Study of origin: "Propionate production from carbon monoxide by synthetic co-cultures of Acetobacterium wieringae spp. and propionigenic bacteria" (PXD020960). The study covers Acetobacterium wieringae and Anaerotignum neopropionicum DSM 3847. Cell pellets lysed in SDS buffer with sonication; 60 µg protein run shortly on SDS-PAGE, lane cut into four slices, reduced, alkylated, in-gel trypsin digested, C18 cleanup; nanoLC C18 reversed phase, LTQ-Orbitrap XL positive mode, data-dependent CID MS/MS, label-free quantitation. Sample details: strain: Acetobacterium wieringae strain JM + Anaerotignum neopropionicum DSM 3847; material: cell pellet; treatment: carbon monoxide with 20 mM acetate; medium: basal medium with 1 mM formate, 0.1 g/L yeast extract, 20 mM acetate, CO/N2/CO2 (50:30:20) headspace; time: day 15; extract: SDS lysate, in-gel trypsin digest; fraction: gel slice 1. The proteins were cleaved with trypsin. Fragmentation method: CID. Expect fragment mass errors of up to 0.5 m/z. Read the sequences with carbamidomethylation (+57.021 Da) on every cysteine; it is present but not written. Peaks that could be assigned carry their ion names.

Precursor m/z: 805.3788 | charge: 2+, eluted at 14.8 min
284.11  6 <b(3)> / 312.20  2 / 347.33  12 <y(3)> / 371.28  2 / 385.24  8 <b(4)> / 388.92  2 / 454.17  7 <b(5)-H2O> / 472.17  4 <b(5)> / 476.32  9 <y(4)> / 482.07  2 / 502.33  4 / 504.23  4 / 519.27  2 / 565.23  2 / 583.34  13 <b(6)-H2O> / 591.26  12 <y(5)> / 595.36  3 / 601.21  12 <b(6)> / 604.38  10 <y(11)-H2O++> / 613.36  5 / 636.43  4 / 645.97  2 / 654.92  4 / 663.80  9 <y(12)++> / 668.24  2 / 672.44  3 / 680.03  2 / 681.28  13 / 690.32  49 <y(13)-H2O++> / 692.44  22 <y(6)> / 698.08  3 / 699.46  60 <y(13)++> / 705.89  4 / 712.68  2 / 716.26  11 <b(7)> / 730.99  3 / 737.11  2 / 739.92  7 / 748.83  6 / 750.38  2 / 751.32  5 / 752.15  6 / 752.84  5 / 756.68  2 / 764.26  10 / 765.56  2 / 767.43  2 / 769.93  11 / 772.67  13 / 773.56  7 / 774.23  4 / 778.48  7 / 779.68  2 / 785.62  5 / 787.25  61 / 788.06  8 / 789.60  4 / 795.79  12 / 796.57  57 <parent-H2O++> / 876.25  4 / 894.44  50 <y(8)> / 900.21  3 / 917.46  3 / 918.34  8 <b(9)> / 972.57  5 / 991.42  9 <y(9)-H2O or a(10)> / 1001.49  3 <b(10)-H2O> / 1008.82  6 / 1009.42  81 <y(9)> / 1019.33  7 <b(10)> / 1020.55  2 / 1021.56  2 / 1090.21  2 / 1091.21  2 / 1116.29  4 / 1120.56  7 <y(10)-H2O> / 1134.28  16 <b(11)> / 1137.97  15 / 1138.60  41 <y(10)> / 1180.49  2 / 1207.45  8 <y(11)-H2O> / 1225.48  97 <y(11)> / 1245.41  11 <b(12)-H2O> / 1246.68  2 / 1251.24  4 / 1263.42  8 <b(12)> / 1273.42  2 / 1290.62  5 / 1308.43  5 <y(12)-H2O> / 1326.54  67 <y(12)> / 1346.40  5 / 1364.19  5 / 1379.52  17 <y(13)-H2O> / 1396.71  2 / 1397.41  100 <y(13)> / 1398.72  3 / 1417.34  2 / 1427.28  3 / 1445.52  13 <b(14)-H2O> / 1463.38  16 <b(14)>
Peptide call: IVATSEDSDTDETVK, 0.99
Mods: none | Chemical formula: C65H108N16O31 | Monoisotopic mass: 1608.7366 Da | Precursor mass error: +4.0 ppm | Share of listed intensity explained: 72% | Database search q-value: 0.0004 | Neutral mass: 1608.743 Da | Stretches of unproven order: I1-V2, S8-D9, T13-V14